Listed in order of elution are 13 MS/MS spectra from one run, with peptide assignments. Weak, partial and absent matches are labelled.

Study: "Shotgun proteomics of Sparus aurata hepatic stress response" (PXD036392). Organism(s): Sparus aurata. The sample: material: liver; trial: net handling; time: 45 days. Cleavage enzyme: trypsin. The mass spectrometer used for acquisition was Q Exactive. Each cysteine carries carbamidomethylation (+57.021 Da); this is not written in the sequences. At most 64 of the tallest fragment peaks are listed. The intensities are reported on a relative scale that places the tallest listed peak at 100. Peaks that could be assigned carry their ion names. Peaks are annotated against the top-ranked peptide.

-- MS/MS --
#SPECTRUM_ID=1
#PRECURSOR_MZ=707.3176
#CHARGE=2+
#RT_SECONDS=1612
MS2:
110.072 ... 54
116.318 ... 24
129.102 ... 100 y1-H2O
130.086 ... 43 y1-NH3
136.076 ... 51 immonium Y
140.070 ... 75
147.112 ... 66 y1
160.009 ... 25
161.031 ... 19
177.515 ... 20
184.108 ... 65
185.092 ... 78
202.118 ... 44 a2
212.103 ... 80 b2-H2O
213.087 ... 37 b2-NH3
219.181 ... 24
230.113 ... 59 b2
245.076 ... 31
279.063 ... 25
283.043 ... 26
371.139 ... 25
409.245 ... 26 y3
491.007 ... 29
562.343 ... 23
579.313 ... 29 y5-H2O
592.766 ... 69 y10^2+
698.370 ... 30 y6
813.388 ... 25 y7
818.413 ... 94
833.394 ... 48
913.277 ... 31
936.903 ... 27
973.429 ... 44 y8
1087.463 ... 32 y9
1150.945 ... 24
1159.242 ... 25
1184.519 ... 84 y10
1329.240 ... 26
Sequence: QTPNCDTTSYVK
Probability correct: 99%
Alternatives: none found

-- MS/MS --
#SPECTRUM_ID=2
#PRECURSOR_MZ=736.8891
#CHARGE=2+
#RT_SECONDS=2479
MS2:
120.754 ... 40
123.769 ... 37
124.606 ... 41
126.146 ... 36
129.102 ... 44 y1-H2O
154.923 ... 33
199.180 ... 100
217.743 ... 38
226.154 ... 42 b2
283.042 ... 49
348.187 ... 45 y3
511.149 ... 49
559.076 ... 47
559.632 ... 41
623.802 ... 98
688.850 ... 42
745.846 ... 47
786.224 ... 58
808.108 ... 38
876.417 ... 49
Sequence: KPAPKTANETSNSK
Probability correct: 60%
Alternatives: something unlisted (40%)

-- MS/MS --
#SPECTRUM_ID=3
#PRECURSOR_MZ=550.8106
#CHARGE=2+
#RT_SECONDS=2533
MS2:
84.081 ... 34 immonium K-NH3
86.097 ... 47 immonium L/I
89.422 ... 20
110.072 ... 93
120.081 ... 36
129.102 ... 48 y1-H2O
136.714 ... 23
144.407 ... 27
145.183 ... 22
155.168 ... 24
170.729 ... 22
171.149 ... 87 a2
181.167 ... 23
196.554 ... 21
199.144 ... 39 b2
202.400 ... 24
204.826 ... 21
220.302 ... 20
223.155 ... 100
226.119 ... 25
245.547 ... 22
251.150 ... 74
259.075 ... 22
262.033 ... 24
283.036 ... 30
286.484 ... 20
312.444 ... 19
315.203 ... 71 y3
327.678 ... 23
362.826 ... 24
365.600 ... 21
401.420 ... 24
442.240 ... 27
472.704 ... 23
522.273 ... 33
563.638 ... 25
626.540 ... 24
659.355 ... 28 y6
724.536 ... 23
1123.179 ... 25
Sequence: VVGSVACLPAK
Probability correct: 90%
Alternatives: none found

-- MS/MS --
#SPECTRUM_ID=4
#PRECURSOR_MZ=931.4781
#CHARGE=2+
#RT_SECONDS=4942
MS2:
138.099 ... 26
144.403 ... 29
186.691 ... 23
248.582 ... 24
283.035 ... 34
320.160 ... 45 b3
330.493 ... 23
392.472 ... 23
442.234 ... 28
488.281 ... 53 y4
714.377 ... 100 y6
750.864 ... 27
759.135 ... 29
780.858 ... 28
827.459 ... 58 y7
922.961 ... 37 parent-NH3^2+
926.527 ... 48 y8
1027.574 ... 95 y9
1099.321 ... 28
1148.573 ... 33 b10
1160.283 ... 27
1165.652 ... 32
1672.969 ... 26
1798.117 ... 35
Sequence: TFAYTNHTVLPEALER
Probability correct: 90%
Alternatives: none found

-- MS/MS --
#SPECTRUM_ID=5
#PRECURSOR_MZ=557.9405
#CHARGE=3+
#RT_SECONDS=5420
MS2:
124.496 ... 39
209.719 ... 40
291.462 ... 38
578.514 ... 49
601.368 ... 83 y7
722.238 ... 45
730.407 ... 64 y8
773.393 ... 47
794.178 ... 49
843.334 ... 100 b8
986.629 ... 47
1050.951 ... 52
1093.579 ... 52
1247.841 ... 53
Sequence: VPDSGEEEVEAAVAAAK
Probability correct: 60%
Alternatives: something unlisted (40%)

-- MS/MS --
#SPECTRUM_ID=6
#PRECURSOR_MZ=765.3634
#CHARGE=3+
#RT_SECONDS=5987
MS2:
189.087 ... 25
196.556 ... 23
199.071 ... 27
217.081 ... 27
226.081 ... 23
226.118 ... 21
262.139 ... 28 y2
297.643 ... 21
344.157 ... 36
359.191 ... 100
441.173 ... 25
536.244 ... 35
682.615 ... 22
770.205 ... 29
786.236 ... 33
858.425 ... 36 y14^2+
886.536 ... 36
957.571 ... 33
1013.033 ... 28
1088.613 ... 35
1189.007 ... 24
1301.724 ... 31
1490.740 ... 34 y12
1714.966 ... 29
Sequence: SSSESTPQYCHLNPFLLADK
Probability correct: 60%
Alternatives: something unlisted (40%)

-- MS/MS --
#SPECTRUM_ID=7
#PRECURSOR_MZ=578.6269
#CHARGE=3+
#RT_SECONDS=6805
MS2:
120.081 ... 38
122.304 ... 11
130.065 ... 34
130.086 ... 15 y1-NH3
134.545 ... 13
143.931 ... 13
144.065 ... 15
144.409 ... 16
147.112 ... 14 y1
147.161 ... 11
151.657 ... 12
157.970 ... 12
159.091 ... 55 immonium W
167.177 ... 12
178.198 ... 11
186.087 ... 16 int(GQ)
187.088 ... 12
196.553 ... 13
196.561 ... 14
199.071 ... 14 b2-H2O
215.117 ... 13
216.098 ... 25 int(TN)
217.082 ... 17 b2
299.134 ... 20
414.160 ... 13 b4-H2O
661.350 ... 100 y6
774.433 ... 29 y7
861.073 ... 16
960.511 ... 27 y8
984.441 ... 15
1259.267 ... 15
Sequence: DTTNTIQWLGQESLK
Probability correct: 90%
Alternatives: none found

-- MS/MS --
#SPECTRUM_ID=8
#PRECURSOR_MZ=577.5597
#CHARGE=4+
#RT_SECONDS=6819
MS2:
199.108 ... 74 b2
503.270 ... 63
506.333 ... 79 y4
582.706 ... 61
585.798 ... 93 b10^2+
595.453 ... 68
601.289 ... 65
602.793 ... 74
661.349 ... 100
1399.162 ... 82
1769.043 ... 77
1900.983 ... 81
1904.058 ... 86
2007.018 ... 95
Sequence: TPILLHDHNEFLNEQVFLK
Probability correct: 60%
Alternatives: something unlisted (40%)

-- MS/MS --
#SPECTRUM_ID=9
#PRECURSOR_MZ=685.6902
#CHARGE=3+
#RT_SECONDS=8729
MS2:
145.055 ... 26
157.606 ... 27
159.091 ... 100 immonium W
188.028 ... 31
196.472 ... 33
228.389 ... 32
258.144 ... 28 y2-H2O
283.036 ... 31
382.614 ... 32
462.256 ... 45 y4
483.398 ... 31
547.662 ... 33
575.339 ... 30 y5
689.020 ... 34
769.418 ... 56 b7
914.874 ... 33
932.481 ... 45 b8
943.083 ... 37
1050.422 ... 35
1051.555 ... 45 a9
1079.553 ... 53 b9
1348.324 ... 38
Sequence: EADRLLAYFWNTLSVEK
Probability correct: 90%
Alternatives: none found

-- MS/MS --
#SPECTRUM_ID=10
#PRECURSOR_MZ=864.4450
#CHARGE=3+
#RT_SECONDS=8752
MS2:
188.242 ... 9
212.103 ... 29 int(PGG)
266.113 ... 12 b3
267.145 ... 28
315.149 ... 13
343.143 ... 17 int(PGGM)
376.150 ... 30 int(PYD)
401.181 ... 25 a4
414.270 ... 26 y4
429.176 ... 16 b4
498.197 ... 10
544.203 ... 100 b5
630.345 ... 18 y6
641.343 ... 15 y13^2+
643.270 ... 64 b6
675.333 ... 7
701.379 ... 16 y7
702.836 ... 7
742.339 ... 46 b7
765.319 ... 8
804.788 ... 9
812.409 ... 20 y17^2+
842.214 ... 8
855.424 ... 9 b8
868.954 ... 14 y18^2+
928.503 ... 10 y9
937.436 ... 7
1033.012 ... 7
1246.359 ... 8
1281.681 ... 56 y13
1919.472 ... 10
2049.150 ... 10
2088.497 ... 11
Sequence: (pyro)-QGPYDVVLLPGGMPGAQNLAESPAVK
Probability correct: 90%
Alternatives: none found

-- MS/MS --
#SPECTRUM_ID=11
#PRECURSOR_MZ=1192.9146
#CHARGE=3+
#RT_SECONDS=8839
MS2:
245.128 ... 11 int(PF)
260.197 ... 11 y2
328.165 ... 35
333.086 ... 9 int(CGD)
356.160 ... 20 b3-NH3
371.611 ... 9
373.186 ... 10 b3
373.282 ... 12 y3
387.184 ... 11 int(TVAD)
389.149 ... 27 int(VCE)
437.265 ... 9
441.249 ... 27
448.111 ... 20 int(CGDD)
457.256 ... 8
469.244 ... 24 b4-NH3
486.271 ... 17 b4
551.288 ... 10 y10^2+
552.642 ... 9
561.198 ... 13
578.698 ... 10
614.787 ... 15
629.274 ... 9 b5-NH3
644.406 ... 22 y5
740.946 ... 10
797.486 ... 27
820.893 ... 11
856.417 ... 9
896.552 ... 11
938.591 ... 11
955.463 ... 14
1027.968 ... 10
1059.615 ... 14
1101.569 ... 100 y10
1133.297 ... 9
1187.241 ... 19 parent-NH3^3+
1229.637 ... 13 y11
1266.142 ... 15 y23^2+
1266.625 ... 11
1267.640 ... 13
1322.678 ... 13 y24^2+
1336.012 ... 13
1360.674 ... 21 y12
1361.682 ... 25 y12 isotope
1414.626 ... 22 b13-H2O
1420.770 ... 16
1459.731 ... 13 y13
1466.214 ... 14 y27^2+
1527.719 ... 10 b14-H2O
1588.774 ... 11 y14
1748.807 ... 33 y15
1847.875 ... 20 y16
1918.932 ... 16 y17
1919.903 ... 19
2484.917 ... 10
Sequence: QPFLCGDDITVADLLAVCEVMQPMGGDRDILK
Probability correct: 99%
Alternatives: none found

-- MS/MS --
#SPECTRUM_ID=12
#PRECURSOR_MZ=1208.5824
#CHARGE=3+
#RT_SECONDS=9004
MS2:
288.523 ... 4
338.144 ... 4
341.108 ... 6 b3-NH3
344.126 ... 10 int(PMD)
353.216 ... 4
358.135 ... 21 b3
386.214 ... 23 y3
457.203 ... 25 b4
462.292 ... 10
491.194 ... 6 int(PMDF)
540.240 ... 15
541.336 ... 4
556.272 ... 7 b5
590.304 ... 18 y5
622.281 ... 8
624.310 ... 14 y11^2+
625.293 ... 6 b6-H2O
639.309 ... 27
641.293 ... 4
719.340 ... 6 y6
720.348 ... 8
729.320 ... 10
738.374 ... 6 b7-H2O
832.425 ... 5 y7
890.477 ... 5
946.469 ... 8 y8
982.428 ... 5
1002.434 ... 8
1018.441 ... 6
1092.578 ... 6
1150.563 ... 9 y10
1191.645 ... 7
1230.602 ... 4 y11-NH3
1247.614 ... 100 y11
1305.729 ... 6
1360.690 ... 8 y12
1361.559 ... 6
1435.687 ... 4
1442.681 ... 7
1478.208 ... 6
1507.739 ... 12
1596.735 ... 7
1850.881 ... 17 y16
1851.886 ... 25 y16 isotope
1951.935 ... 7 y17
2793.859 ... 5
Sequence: DNQVVSIPAGGSLMDSTTPMDFLPGFNLEGFPNR
Probability correct: 90%
Alternatives: none found

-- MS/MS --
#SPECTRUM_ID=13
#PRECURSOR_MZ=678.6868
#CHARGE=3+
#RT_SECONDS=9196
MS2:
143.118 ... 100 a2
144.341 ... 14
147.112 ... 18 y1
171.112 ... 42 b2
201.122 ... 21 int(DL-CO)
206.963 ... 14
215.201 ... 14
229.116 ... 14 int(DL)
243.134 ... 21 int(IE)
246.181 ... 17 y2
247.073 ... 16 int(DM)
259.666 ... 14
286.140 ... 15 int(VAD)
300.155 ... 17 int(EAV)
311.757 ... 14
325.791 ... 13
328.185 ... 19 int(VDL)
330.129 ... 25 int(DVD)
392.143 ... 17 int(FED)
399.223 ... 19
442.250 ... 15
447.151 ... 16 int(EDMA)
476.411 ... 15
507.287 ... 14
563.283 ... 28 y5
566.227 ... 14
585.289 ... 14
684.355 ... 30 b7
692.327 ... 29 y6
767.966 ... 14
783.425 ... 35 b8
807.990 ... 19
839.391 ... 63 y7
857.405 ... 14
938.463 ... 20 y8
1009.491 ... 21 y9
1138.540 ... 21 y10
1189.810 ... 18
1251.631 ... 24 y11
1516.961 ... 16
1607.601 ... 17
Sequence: AVADVDLVIEAVFEDMAVK
Probability correct: 99%
Alternatives: none found